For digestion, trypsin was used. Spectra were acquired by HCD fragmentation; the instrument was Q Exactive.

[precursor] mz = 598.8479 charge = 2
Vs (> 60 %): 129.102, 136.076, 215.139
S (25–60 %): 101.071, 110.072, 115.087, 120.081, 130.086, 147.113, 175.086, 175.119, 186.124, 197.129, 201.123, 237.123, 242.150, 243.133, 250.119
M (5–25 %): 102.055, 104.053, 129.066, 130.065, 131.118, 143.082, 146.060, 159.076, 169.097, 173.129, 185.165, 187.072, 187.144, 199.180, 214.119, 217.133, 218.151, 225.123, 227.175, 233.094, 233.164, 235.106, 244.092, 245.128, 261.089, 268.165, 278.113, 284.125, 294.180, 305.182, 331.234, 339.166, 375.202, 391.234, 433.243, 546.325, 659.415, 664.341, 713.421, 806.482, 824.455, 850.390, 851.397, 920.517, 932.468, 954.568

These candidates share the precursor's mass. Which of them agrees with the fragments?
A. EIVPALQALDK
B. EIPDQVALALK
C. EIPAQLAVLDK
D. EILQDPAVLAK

D (EILQDPAVLAK). The counts of b and y ions that match are 3 for A, 4 for B, 3 for C and 6 for D.

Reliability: 0.99
Marked peaks: 215.139 -> a2, 129.102 -> y1-H2O, 147.113 -> y1, 201.123 -> y2-NH3, 243.133 -> b2, 130.086 -> y1-NH3, 101.071 -> imm(Q), 102.055 -> a1, 331.234 -> y3, 713.421 -> y7, 225.123 -> b2-H2O, 268.165 -> internal PAV, 218.151 -> y2, 954.568 -> y9, 824.455 -> y8-NH3, 284.125 -> internal DPA